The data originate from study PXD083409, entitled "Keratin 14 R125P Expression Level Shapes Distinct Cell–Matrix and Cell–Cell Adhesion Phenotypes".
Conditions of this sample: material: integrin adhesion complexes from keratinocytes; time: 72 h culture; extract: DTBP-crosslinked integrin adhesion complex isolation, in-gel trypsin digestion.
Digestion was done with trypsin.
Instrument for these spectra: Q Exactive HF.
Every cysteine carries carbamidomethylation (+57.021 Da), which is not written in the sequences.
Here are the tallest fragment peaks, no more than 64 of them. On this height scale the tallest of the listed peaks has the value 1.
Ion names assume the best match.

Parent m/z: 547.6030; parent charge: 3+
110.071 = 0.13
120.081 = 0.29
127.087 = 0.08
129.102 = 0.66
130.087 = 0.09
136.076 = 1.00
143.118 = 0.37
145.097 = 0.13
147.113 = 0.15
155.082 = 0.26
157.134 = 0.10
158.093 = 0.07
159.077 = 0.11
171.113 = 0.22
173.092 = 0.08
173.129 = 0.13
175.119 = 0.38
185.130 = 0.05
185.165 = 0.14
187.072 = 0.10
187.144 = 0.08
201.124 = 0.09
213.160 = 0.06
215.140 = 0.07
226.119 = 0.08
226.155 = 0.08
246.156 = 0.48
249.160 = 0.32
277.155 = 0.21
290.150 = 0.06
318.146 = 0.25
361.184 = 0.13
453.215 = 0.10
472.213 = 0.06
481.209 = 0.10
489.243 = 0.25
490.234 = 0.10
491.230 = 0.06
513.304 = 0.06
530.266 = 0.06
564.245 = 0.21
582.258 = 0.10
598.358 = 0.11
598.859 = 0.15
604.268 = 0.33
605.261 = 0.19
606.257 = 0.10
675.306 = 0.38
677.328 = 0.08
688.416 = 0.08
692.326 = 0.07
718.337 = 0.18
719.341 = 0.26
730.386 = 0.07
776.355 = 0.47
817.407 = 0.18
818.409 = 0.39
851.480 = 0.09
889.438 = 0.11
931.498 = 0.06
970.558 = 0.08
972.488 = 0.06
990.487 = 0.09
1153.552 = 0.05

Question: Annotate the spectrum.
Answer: 175.119 [y1] | 246.156 [y2] | 361.184 [y3] | 489.243 [y4] | 604.268 [y5] | 675.306 [y6] | 776.355 [y7] | 889.438 [y8] | 990.487 [y9] | 1153.552 [y10] | 171.113 [b2] | 158.093 [y1-17] | 472.213 [y4-17] | 143.118 [a2] | 226.119 [internal APG] | 318.146 [internal PGY] | 481.209 [internal PGYY] | 582.258 [internal PGYYT] | 136.076 [immonium Y]

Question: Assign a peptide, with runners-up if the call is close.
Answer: VAPGYYTLTADQDAR (99%)

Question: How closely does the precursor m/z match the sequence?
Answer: A theoretical m/z of 547.6020 puts the error at +1.8 ppm.

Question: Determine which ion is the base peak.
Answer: The identity of the m/z 136.076 peak is immonium Y: the immonium ion of tyrosine.

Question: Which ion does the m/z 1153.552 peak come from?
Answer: The ion y10 accounts for m/z 1153.552: the last 10 residues (YTLTADQDAR), charge 1+.